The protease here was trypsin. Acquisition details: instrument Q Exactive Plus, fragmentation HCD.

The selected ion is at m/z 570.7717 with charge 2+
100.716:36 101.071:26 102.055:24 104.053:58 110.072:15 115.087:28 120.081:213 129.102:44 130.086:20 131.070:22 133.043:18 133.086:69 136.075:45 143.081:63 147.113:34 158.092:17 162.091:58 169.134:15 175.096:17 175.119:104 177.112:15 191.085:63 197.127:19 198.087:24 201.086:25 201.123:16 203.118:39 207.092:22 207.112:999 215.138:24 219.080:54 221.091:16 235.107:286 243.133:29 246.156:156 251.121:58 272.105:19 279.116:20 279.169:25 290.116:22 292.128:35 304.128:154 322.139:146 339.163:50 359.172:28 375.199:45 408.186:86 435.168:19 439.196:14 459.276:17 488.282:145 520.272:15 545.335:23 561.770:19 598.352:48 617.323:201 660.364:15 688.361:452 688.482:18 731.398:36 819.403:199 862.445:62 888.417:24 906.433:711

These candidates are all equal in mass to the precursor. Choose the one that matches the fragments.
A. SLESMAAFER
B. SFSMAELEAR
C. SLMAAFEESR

It is B, SFSMAELEAR.

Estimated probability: 99%
Matched peaks: 175.119 y1, 246.156 y2, 375.199 y3, 488.282 y4, 617.323 y5, 688.361 y6, 819.403 y7, 906.433 y8, 235.107 b2, 322.139 b3, 158.092 y1-NH3, 888.417 y8-H2O, 304.128 b3-H2O, 435.168 b4-H2O, 207.112 a2, 561.770 precursor-H2O++, 191.085 int SM-CO, 201.086 int AE, 215.138 int EL-CO, 219.080 int SM, 243.133 int EL, 272.105 int SMA-H2O, 290.116 int SMA, 102.055 immonium E, 104.053 immonium M, 120.081 immonium F